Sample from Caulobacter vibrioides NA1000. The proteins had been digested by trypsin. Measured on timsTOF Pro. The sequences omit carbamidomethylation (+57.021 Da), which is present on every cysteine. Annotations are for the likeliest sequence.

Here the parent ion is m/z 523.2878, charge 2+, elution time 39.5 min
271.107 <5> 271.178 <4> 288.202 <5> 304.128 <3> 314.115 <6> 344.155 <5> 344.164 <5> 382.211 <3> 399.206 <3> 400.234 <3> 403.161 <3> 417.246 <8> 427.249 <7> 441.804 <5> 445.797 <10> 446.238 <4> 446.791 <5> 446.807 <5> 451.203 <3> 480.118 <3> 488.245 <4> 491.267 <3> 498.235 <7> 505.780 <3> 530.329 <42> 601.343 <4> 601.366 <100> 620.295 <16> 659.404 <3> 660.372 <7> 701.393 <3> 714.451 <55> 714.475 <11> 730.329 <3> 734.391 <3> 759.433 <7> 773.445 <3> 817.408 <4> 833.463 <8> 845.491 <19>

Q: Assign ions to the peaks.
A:
288.202  y_2 +IR
417.246  y_3 +E
530.329  y_4 +L
601.366  y_5 +A
714.451  y_6 +I
845.491  y_7 +M
271.178  y_2-NH3
314.115  b_3-H2O
498.235  b_5-H2O

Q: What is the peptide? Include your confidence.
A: EAMIALEIR
Probability correct: 99%

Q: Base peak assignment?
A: The peak at m/z 601.366 comes from y_5, that is, the last 5 residues (ALEIR), charge 1+.

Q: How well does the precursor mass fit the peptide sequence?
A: The m/z calculates to 523.2892, so the error is -2.6 ppm.

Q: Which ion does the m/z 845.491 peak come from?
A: Identity of m/z 845.491: y_7 - the last 7 residues (MIALEIR), charge 1+.

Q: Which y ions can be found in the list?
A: y2, y3, y4, y5, y6 and y7.